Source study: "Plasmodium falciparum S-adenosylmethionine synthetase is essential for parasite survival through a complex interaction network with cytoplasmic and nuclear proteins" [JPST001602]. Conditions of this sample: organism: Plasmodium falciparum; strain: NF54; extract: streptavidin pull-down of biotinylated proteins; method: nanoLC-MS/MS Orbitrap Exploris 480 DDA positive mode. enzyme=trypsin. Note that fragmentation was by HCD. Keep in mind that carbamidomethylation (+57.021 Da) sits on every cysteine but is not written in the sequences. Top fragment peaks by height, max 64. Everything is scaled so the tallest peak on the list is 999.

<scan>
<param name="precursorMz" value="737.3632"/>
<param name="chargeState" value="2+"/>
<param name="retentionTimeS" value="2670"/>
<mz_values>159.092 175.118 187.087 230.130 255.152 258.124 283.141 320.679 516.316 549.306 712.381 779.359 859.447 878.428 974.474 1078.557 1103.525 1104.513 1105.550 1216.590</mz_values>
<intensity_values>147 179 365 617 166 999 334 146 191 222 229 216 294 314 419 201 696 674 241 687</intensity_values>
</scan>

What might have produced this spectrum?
{"AWLEDFYNFIR": "high"}

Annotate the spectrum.
m/z 159.09: immonium W
m/z 175.12: y1+
m/z 230.13: a2+
m/z 258.12: b2+
m/z 549.31: y4+
m/z 712.38: y5+
m/z 859.45: y6+
m/z 974.47: y7+
m/z 1103.53: y8+
m/z 1216.59: y9+

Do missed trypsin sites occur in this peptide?
No missed sites.